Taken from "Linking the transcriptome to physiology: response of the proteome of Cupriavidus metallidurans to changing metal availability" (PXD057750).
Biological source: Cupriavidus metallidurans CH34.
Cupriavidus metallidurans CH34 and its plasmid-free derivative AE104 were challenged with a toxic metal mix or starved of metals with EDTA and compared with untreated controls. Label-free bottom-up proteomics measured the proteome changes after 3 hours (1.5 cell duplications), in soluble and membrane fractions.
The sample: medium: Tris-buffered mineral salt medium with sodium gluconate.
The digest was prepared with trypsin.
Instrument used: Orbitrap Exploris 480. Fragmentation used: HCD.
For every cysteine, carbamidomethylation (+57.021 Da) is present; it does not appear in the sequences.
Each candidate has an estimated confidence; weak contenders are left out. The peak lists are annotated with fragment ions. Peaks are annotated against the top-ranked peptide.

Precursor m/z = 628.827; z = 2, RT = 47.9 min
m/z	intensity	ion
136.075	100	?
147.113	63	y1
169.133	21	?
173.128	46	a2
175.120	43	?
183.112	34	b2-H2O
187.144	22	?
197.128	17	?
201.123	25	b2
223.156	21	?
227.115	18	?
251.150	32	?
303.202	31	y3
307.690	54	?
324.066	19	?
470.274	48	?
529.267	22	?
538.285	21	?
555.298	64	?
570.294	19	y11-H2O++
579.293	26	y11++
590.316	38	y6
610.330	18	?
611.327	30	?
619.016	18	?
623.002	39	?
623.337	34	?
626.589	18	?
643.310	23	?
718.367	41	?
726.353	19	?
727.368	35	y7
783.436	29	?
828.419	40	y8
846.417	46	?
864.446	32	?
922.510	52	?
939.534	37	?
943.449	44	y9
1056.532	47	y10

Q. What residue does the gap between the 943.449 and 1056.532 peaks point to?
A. The residue mass of leucine or isoleucine (L/I) is 113.084, which matches the gap of 113.083.

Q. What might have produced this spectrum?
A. {"VTIDTHTADGVK": 0.99}

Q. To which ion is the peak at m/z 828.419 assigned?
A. m/z 828.419, ion y8, the last 8 residues (THTADGVK), charge 1+.

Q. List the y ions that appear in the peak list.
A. y1, y3, y6, y7, y8, y9, y10 and y11.

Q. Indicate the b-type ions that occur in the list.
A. b2.